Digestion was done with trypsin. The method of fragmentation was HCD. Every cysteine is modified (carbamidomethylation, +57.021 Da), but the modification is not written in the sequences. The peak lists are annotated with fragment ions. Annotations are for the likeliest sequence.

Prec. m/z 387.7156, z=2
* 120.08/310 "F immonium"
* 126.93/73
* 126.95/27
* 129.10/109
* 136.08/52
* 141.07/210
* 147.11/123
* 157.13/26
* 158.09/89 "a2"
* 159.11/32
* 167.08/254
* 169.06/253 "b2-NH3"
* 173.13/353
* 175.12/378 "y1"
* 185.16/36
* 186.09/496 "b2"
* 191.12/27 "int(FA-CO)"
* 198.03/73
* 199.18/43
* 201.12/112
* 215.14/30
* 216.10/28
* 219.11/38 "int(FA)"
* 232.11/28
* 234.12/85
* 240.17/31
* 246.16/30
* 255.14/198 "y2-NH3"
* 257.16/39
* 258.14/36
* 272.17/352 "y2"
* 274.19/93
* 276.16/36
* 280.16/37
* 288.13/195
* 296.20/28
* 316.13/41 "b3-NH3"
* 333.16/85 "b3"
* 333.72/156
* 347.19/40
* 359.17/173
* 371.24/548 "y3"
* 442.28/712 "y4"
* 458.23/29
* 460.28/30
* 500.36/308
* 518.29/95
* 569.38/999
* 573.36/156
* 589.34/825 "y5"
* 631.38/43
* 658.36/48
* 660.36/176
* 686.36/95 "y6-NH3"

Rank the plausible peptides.
#1 ANFAVPR	0.98

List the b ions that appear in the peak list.
b2 and b3.

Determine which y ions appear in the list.
y1, y2, y3, y4 and y5.

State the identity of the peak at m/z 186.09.
Ion: b2. m/z: 186.09. Corresponds to the first 2 residues (AN), charge 1+.